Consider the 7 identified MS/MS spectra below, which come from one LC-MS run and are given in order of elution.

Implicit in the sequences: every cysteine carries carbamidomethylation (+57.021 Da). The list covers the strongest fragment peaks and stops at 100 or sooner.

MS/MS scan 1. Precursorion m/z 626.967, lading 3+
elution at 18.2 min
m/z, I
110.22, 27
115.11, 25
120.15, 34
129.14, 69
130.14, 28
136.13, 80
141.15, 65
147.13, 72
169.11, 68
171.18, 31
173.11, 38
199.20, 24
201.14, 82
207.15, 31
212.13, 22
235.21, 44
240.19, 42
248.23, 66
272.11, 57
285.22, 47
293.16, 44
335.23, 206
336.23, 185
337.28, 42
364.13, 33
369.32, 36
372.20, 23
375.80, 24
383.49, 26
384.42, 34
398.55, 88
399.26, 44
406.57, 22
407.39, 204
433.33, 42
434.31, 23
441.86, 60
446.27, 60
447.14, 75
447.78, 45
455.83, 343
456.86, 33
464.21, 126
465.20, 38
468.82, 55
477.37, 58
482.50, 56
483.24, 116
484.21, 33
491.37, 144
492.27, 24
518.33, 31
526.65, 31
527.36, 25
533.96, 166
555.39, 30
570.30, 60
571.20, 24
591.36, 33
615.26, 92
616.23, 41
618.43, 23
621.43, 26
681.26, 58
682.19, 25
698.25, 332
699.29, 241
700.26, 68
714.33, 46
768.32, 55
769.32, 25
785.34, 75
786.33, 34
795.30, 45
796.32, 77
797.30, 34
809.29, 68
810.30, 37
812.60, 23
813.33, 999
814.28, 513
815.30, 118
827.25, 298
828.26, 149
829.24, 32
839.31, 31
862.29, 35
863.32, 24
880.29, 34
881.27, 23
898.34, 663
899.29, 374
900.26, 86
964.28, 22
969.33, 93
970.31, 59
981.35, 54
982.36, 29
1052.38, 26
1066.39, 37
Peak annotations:
  136.13 Y immonium
  147.13 y(1)
  335.23 y(3)
  407.39 b(7)++
  455.83 b(8)++
  464.21 y(4)
  483.24 b(4)
  484.21 b(4) M+1
  491.37 b(9)++
  533.96 y(10)++
  570.30 b(5)
  571.20 b(5) M+1
  698.25 y(6)
  795.30 b(7)-H2O
  796.32 b(7)-NH3
  797.30 b(7)-NH3 M+1
  809.29 y(7)-H2O
  813.33 b(7)
  814.28 b(7) M+1
  827.25 y(7)
  828.26 y(7) M+1
  898.34 y(8)
  899.29 y(8) M+1
  969.33 y(9)
  970.31 y(9) M+1
  981.35 b(9)
  982.36 b(9) M+1
  1052.38 b(10)
  1066.39 y(10)
Likeliest peptide: VVHFSENPAAEAYESTK
ID confidence: almost certain

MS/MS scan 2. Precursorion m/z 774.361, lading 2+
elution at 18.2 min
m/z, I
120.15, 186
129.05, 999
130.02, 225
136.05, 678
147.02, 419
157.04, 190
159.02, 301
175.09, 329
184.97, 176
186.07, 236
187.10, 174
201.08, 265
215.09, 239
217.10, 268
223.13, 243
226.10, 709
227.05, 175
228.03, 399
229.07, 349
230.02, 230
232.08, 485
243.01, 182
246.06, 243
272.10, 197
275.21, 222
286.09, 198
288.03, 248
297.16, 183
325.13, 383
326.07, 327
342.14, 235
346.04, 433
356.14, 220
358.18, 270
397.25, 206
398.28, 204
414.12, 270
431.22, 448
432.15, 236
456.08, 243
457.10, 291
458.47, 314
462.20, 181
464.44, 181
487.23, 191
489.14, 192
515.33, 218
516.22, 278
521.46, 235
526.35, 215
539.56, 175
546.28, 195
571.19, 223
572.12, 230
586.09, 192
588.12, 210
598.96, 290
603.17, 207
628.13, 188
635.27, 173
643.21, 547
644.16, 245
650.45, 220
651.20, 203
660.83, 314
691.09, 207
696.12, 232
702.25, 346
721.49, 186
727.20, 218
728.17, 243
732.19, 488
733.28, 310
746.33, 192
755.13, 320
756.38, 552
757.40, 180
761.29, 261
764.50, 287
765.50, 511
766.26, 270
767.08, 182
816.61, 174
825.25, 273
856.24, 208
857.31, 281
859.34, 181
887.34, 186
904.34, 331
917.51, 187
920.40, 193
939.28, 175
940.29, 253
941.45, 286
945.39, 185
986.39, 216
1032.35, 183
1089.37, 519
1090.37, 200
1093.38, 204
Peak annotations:
  129.05 y(1)-H2O
  147.02 y(1)
  228.03 y(2)-H2O
  232.08 b(2)
  246.06 y(2)
  346.04 b(3)
  489.14 y(4)-NH3
  516.22 b(5)
  635.27 y(5)
  644.16 b(6)
  732.19 y(6)
  765.50 precursor-H2O++
  887.34 y(8)-NH3
  904.34 y(8)
  1032.35 y(9)
  1089.37 y(10)
  1090.37 y(10) M+1
Likeliest peptide: ACNLGQATPEEMVK
ID confidence: almost certain

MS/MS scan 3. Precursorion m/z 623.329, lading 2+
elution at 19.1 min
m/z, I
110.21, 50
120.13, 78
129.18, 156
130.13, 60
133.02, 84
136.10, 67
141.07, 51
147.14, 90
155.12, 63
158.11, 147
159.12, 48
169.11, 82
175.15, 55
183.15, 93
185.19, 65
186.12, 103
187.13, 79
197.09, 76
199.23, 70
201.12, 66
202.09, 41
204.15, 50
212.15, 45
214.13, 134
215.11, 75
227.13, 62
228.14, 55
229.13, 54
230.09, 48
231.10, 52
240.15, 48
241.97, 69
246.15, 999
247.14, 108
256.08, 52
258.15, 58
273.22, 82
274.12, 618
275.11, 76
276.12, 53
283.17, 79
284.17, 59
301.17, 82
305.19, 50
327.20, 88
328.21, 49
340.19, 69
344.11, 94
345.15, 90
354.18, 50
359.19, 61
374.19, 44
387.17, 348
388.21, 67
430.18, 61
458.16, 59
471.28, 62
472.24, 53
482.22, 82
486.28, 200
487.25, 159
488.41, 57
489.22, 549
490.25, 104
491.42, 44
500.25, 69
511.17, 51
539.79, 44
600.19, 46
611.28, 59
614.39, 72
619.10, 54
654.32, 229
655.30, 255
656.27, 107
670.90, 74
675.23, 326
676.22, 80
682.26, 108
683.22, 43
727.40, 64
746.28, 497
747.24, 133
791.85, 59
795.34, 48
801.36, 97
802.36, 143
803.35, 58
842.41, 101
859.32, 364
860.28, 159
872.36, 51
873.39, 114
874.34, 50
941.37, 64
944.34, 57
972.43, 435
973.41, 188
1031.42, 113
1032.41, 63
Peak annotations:
  133.02 a(1)
  147.14 y(1)
  186.12 y(2)-H2O
  204.15 y(2)
  246.15 a(2)
  256.08 b(2)-H2O
  274.12 b(2)
  305.19 y(3)
  359.19 a(3)
  387.17 b(3)
  388.21 b(3) M+1
  482.22 b(4)-H2O
  489.22 y(5)
  490.25 y(5) M+1
  500.25 b(4)
  675.23 y(7)
  676.22 y(7) M+1
  746.28 y(8)
  747.24 y(8) M+1
  842.41 y(9)-NH3
  859.32 y(9)
  860.28 y(9) M+1
  941.37 b(9)
  972.43 y(10)
  973.41 y(10) M+1
Likeliest peptide: CILLAGEPSTGK
ID confidence: almost certain

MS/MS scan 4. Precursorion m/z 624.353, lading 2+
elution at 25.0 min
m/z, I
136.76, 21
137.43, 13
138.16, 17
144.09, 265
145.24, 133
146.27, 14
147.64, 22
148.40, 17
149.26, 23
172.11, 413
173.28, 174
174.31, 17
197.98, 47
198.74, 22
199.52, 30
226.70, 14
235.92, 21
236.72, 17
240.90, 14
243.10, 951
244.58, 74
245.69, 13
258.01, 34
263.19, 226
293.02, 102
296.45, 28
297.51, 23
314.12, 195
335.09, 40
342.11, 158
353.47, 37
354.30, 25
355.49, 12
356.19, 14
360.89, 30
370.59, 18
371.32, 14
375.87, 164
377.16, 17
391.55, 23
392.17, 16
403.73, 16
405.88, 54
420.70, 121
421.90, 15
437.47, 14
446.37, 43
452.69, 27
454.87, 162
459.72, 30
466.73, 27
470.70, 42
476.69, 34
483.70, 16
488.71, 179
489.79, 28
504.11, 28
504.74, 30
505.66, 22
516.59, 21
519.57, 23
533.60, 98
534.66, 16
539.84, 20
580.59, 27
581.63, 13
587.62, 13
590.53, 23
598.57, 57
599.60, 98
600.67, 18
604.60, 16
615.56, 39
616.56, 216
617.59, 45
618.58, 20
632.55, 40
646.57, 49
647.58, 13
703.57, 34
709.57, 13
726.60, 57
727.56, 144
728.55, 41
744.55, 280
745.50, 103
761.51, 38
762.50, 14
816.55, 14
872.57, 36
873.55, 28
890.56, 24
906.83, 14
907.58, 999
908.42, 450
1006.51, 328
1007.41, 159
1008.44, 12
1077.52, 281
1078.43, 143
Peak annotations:
  598.57 y(5)-H2O
  616.56 y(5)
  617.59 y(5) M+1
  632.55 b(6)
  726.60 y(6)-H2O
  727.56 y(6)-NH3
  728.55 y(6)-NH3 M+1
  744.55 y(6)
  745.50 y(6) M+1
  890.56 y(7)-NH3
  907.58 y(7)
  908.42 y(7) M+1
  1006.51 y(8)
  1007.41 y(8) M+1
  1077.52 y(9)
  1078.43 y(9) M+1
Likeliest peptide: GLAVYQQLLDK
ID confidence: almost certain

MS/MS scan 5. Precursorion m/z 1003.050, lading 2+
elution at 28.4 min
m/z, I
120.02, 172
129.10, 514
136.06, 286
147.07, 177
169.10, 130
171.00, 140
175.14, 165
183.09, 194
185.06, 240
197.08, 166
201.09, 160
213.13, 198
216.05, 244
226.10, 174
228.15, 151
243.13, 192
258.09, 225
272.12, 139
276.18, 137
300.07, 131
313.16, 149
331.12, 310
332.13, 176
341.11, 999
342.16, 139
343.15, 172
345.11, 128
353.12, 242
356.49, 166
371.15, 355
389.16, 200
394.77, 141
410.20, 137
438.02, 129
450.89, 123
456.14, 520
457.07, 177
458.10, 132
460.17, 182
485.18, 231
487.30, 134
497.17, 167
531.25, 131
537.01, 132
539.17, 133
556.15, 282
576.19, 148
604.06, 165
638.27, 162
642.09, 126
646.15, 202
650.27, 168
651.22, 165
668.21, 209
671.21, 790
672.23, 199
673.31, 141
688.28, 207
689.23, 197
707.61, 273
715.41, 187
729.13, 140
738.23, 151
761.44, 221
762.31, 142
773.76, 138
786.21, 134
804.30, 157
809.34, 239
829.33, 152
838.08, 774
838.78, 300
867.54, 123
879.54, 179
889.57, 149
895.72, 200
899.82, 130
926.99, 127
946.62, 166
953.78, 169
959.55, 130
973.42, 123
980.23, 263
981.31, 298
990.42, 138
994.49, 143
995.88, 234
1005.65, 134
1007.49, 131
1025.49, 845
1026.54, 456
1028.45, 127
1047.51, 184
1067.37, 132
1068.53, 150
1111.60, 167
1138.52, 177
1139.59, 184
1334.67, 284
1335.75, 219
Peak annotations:
  129.10 y(1)-H2O
  147.07 y(1)
  216.05 b(2)
  258.09 y(2)-H2O
  276.18 y(2)
  313.16 b(3)-H2O
  331.12 b(3)
  371.15 y(3)-H2O
  389.16 y(3)
  410.20 b(4)-H2O
  460.17 y(4)
  485.18 b(5)
  531.25 y(5)
  539.17 b(6)-NH3
  556.15 b(6)
  671.21 b(7)
  672.23 b(7) M+1
  838.08 y(17)++
  959.55 y(19)++
  1007.49 y(10)-H2O
  1025.49 y(10)
  1026.54 y(10) M+1
  1138.52 y(11)
  1334.67 y(13)
  1335.75 y(13) M+1
Likeliest peptide: SKDPGADPVLPQAVVAALEK
ID confidence: almost certain

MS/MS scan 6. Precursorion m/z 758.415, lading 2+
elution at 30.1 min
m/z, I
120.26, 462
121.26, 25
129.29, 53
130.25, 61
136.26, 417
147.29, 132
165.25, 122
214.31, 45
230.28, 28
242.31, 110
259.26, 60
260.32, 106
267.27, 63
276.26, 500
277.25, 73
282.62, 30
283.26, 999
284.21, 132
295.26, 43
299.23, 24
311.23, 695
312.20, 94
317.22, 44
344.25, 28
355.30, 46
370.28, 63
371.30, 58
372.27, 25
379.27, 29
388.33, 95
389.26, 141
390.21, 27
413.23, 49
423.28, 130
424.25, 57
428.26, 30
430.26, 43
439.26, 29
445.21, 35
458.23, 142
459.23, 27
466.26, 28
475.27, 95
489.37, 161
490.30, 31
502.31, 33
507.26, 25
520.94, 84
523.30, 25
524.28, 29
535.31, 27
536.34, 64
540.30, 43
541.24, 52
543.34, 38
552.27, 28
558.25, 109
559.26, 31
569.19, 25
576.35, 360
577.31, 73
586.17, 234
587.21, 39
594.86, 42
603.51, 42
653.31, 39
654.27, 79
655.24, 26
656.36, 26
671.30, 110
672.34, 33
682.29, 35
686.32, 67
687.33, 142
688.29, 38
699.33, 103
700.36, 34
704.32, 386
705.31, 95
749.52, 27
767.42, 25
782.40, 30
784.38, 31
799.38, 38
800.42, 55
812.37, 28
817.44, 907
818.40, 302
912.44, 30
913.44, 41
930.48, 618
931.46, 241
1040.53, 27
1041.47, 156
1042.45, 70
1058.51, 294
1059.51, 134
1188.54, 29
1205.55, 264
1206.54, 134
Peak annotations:
  120.26 F immonium
  147.29 y(1)
  260.32 y(2)
  283.26 a(2)
  311.23 b(2)
  370.28 y(3)-H2O
  388.33 y(3)
  430.26 a(3)
  458.23 b(3)
  459.23 b(3) M+1
  489.37 y(4)
  490.30 y(4) M+1
  520.94 y(9)-H2O++
  558.25 a(4) or y(5)-H2O
  569.19 b(4)-NH3
  576.35 y(5)
  577.31 y(5) M+1
  586.17 b(4)
  587.21 b(4) M+1
  671.30 a(5)
  682.29 b(5)-NH3
  686.32 y(6)-H2O
  687.33 y(6)-NH3
  688.29 y(6)-NH3 M+1
  699.33 b(5)
  700.36 b(5) M+1
  704.32 y(6)
  705.31 y(6) M+1
  799.38 y(7)-H2O
  800.42 y(7)-NH3
  812.37 b(6)
  817.44 y(7)
  818.40 y(7) M+1
  930.48 y(8)
  931.46 y(8) M+1
  1040.53 y(9)-H2O
  1041.47 y(9)-NH3
  1042.45 y(9)-NH3 M+1
  1058.51 y(9)
  1059.51 y(9) M+1
  1205.55 y(10)
  1206.54 y(10) M+1
Likeliest peptide: YFFQILQSTQIK
ID confidence: almost certain

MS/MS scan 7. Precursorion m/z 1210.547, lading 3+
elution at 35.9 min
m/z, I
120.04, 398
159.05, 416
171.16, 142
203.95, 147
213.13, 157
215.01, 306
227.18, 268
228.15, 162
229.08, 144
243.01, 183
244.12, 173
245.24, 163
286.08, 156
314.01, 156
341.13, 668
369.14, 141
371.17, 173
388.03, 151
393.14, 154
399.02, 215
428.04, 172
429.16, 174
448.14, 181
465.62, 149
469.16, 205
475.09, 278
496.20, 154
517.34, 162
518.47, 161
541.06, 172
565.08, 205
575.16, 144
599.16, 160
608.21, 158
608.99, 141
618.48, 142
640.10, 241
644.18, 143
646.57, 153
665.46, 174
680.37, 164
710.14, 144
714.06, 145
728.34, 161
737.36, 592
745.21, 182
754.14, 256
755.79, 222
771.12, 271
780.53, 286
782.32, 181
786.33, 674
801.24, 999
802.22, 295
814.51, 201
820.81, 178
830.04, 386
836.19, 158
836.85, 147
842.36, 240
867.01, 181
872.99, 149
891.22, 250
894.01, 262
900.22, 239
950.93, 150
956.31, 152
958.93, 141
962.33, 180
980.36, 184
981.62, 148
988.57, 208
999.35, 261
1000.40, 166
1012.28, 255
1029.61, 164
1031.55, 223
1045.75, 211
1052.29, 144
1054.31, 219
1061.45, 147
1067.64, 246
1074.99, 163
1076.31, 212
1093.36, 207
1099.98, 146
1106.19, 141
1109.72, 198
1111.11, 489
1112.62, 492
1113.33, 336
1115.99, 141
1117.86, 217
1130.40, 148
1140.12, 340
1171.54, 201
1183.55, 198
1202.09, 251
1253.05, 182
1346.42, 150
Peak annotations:
  120.04 F immonium
  159.05 W immonium
  215.01 a(2)
  243.01 b(2)
  341.13 y(3)
  429.16 b(4)
  786.33 y(15)++
  801.24 y(7)
  802.22 y(7) M+1
  830.04 y(16)++
  980.36 b(9)
  1029.61 y(9) or y(28)+++
  1171.54 b(21)++
Likeliest peptide: IEDADVTHVLVEGFMEWSPEGDGSEVPSM(+15.99)EPPK
ID confidence: highly likely

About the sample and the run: Species in the dataset: Drosophila melanogaster and Homo sapiens. Sample conditions: strain: S2. Enzyme used for proteolysis: trypsin. These spectra were measured on Orbitrap Fusion. Expect fragment mass errors of up to 0.5 m/z.